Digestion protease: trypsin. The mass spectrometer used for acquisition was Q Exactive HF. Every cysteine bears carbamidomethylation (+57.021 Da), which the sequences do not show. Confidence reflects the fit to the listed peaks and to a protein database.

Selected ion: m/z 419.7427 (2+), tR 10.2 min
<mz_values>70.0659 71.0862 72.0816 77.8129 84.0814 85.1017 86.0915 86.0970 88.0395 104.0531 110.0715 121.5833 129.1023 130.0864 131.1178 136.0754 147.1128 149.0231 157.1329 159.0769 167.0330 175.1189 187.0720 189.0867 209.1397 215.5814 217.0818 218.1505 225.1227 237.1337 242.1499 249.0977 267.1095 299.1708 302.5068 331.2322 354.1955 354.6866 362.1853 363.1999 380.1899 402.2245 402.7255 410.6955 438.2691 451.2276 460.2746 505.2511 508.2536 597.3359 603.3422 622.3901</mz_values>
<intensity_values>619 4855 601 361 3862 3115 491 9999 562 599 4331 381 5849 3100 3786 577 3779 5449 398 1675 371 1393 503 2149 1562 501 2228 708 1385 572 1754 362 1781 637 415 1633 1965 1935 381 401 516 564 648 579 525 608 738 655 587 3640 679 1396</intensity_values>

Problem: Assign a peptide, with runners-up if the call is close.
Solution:
- LQHELAK	99%

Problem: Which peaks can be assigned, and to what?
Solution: 84.08 (immonium K-NH3), 86.10 (immonium L/I), 110.07 (immonium H), 129.10 (y1-H2O), 130.09 (y1-NH3), 147.11 (y1), 218.15 (y2), 225.12 (b2-NH3), 242.15 (b2), 249.10 (int. HE-H2O), 267.11 (int. HE), 299.17 (y5++), 331.23 (y3), 354.20 (y6-H2O++), 354.69 (y6-NH3++), 362.19 (b3-NH3), 363.20 (y6++), 380.19 (int. HEL), 451.23 (int. HELA), 460.27 (y4), 508.25 (b4), 597.34 (y5)

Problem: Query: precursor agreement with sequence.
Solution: theoretical_mz=419.7427; error=0.0 ppm.

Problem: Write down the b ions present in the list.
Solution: b2 and b4.